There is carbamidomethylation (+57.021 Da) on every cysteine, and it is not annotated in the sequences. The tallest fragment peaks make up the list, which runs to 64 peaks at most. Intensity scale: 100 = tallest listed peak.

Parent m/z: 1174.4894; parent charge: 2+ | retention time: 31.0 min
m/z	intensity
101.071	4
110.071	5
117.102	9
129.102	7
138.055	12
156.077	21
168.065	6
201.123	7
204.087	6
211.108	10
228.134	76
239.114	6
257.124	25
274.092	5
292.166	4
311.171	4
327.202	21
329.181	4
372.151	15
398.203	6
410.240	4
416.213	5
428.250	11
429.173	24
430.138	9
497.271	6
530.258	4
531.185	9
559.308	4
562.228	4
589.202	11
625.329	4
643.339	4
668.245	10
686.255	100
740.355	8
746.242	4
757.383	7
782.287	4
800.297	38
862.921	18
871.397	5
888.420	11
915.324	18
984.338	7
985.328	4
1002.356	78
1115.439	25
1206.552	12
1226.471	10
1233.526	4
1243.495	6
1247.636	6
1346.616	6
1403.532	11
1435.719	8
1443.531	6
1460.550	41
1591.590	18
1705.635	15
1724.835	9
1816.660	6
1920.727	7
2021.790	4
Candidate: VQVTSQNMGCQISDNPCGN(+0.98)TH (high)
Elemental formula: C91H146N30O37S3
Precursor mass error: +0.6 ppm
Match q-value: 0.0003
Order not shown by the fragments: V1-Q2, S5-Q6
Annotation:
mz,ion
156.08,y1
257.12,y2
372.15,y3
429.17,y4
589.20,y5
686.26,y6
800.30,y7
915.32,y8
1002.36,y9
1115.44,y10
1243.50,y11
1403.53,y12
1460.55,y13
1591.59,y14
1705.64,y15
1920.73,y17
228.13,b2
327.20,b3
428.25,b4
643.34,b6
757.38,b7
888.42,b8
1233.53,b11
1346.62,b12
239.11,y2-H2O
668.25,y6-H2O
782.29,y7-H2O
984.34,y9-H2O
985.33,y9-NH3
1226.47,y11-NH3
1443.53,y13-NH3
1816.66,y16-NH3
211.11,b2-NH3
410.24,b4-H2O
497.27,b5-H2O
625.33,b6-H2O
740.36,b7-NH3
871.40,b8-NH3
201.12,internal-VT
311.17,internal-QVT-H2O
329.18,internal-QVT
416.21,internal-QVTS
430.14,internal-PCGN(+0.98)
531.19,internal-PCGN(+0.98)T
101.07,immonium Q
110.07,immonium H

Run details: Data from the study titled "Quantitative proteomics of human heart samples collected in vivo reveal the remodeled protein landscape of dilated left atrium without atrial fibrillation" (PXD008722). Origin (species): Homo sapiens. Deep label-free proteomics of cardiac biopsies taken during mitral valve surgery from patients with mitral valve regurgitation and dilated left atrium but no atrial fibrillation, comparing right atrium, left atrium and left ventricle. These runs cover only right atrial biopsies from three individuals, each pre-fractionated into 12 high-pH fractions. Sample details: material: right atrium biopsy; clinical group: mitral valve regurgitation; fraction: 10. Proteolysis: trypsin. Fragmentation by HCD; spectra measured on Q Exactive.